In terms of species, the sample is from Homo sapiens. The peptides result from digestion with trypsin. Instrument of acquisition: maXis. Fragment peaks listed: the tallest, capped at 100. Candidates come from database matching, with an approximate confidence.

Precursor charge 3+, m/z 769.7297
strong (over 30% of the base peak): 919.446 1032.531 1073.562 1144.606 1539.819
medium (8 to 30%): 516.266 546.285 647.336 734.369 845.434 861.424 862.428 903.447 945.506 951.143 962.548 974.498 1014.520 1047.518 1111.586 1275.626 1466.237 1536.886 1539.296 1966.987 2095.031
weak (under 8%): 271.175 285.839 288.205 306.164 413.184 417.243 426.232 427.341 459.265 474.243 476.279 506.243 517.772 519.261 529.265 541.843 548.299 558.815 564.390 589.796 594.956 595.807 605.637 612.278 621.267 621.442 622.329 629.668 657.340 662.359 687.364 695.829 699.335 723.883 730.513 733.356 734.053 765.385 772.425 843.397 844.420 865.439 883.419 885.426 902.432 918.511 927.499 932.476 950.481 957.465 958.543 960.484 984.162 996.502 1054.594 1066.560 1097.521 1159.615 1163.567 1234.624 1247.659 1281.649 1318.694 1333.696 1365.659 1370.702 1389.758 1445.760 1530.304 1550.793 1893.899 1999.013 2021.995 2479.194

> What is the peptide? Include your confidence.
  LVQYRGEVQAMLGQSTEELR: almost certain

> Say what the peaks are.
288.205 -> y2, 417.243 -> y3, 546.285 -> y4, 647.336 -> y5, 734.369 -> y6, 862.428 -> y7, 919.446 -> y8, 1032.531 -> y9, 1163.567 -> y10, 1234.624 -> y11, 1966.987 -> y17, 2095.031 -> y18, 945.506 -> b8, 1073.562 -> b9, 1144.606 -> b10, 1275.626 -> b11, 1445.760 -> b13, 271.175 -> y2-NH3, 529.265 -> y4-NH3, 844.420 -> y7-H2O, 902.432 -> y8-NH3, 1014.520 -> y9-H2O, 927.499 -> b8-H2O, 1370.702 -> b12-H2O, 1247.659 -> a11

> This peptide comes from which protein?
Apolipoprotein E (APOE, P02649), residues 133 to 152.